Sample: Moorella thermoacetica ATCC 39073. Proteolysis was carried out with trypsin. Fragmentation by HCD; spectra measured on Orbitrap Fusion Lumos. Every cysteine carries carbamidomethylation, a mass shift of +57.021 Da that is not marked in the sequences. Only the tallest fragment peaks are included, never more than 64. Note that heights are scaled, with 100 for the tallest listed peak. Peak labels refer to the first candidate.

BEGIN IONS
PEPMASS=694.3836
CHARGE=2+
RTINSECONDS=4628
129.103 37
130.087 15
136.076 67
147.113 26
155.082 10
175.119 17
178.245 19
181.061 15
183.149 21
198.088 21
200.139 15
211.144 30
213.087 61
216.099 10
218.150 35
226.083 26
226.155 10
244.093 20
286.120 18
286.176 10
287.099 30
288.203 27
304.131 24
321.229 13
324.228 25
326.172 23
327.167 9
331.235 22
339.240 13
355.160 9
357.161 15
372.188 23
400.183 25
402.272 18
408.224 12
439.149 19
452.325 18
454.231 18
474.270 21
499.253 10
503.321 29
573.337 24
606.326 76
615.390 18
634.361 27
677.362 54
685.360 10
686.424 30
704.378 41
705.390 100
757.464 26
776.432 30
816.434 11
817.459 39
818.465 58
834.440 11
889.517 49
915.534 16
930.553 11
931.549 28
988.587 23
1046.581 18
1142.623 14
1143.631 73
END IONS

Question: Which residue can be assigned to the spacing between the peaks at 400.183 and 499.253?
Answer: Taking the difference yields 99.070, in agreement with valine (V), residue mass 99.068.

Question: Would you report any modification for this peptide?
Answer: No modifications to list.

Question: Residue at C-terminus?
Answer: Residue: lysine (K).

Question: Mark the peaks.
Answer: 147.113 y1 +K, 408.224 y4 +GFG, 606.326 y6 +PT, 677.362 y7 +A, 776.432 y8 +V, 889.517 y9 +L, 988.587 y10 +V, 287.099 b3 +GDN, 400.183 b4 +L, 499.253 b5 +V, 129.103 y1-H2O, 130.087 y1-NH3, 372.188 a4, 327.167 int. APTG

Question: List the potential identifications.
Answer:
#1 GDNLVLVAPTGFGK, probability 0.99
Apparently also in the isolation window: QDPDIIMVGEIR, charge 2, m/z 693.36; its peaks: 175.119 y1, 244.093 b2, 288.203 y2, 474.270 y4, 573.337 y5, 704.378 y6, 817.459 y7, 1142.623 y10